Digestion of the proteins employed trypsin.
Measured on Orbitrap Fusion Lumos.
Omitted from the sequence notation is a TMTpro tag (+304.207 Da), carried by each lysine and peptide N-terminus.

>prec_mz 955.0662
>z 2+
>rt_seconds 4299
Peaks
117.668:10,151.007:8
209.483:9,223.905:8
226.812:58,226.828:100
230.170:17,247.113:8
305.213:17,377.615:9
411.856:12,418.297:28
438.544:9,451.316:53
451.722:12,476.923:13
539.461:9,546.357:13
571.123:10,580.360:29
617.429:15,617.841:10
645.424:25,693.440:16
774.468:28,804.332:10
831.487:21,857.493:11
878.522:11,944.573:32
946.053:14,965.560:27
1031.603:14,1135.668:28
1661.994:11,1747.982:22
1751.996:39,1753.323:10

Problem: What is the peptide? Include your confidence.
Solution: LQVEGLSGQLEK [0.99]

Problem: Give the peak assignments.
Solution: 451.316: y1; 580.360: y2; 693.440: y3; 878.522: y5; 965.560: y6; 1135.668: y8; 418.297: b1; 546.357: b2; 645.424: b3; 774.468: b4; 831.487: b5; 944.573: b6; 1031.603: b7; 617.429: a3; 946.053: p-18^2; 305.213: whole tag

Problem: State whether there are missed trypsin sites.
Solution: No site was missed.

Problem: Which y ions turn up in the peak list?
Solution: y1, y2, y3, y5, y6 and y8.